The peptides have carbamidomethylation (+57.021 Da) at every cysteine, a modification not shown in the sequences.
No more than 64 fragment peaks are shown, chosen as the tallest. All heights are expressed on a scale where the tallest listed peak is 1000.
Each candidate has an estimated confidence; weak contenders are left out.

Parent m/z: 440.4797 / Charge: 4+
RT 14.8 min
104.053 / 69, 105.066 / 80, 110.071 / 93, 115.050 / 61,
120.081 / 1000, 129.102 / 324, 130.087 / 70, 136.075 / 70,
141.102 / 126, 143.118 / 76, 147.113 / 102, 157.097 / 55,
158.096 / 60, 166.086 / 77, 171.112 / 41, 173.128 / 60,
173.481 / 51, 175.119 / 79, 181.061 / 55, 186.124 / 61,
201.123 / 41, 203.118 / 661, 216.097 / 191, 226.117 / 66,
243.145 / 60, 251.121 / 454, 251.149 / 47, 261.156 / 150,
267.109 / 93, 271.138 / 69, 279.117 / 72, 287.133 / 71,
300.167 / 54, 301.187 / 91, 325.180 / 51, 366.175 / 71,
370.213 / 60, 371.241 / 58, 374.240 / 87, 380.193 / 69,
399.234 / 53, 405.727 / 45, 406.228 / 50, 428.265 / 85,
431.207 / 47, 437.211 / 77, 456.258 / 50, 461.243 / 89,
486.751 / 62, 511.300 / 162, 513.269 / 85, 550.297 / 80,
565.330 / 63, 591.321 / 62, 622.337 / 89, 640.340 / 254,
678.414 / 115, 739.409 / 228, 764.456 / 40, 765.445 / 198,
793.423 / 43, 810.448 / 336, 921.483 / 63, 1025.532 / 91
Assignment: FMGK[GG]GVSQAVEHINK
Chance of being right: 99%
Not ruled out: none
PTMs: a diglycine remnant of ubiquitin on K4; Molecular formula: C76H123N23O23S; Monoisotopic mass: 1757.8883 Da; Intensity explained: 67%; Backbone bonds with an ion: 10 of 14
Labelled peaks: 147.11 = y1; 261.16 = y2; 374.24 = y3; 511.30 = y4; 640.34 = y5; 739.41 = y6; 370.21 = y6++; 810.45 = y7; 405.73 = y7++; 1025.53 = y9; 513.27 = y9++; 591.32 = y11++; 279.12 = b2; 129.10 = y1-H2O; 130.09 = y1-NH3; 243.15 = y2-H2O; 622.34 = y5-H2O; 793.42 = y7-NH3; 921.48 = y8-NH3; 461.24 = y8-NH3++; 251.12 = a2; 143.12 = internal AV-CO; 157.10 = internal GV; 171.11 = internal AV; 216.10 = internal SQ; 251.15 = internal HI; 267.11 = internal EH; 287.13 = internal SQA; 300.17 = internal GK[GG]; 366.18 = internal VEH; 380.19 = internal EHI; 399.23 = internal K[GG]GV; 431.21 = internal MGK[GG]; 437.21 = internal AVEH; 456.26 = internal GK[GG]GV; 104.05 = imm. M; 110.07 = imm. H; 120.08 = imm. F

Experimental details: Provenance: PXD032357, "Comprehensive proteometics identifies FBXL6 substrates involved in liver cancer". The biological source of the sample is Mus musculus. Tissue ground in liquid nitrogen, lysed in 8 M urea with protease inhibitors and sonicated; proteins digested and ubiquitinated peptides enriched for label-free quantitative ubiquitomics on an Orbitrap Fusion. Sample conditions: material: liver tissue; health: hepatocellular carcinoma. Protease: trypsin. Data were collected with HCD fragmentation on Orbitrap Fusion.